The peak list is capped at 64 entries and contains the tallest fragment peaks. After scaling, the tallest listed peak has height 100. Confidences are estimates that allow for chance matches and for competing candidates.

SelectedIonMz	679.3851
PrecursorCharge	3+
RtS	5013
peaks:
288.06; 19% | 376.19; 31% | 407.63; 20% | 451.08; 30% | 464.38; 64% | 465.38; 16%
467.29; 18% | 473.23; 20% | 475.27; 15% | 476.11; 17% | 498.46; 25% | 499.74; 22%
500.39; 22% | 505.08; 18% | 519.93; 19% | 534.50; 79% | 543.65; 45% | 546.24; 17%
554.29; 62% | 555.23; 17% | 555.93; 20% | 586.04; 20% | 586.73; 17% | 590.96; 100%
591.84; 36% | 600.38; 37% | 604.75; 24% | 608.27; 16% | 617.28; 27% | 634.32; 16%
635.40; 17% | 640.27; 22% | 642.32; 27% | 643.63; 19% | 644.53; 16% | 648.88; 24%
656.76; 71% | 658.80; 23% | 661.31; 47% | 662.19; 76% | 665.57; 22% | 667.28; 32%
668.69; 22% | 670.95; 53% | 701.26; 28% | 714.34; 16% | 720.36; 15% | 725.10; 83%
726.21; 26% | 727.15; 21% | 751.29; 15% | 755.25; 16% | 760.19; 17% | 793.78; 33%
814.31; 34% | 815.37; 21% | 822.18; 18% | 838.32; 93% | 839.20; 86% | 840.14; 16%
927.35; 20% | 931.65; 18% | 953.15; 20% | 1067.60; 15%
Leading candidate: [+229.1629]-ELTGALIASLINC[+57.0215]YIR
Posterior probability: 99%
PTMs: a TMT 6/10/11-plex tag on the N-terminus and carbamidomethylation on C13
Calculated mass: 2035.1339 Da
Explained intensity: 30%
Bonds covered: 10 of 15
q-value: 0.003
Protein: Nuclear pore complex protein Nup155 (NUP155, O75694)
Residues: 832-847
Protein's organism: Homo sapiens
Measured neutral mass: 2035.133 Da
Peak assignments:
* 288.06 = y2
* 451.08 = y3
* 725.10 = y5
* 838.32 = y6
* 476.11 = y7²⁺
* 519.93 = y8²⁺
* 668.69 = y11²⁺
* 701.26 = b5
* 814.31 = b6
* 927.35 = b7
* 499.74 = b8²⁺
* 543.65 = b9²⁺
* 656.76 = b11²⁺
* 793.78 = b13²⁺
* 931.65 = b15²⁺
* 726.21 = y5 iso1
* 815.37 = b6 iso1

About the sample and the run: Source organism: Homo sapiens. Recorded for this sample: material: cells (streptavidin-enriched proximity-labeled proteins); genotype: doxycycline-inducible AT1R-APEX overexpression; extract: biotin-streptavidin enrichment; method: TMT multiplexed labeling, Orbitrap. The proteins were cleaved with trypsin. Peptide fragmentation: CID. Fragment m/z values are accurate only to about 0.5.